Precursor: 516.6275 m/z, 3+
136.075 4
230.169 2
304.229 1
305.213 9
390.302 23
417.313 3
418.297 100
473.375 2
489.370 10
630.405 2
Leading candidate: [TMTpro]-LQGATQLDEIR, 60%
Peaks accounted for: b1 = 418.297 | a1 = 390.302 | whole tag = 305.213

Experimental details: Digested with trypsin. The peptides were measured on Orbitrap Exploris 480. The software merged each recognised isotope cluster into one peak at charge 1.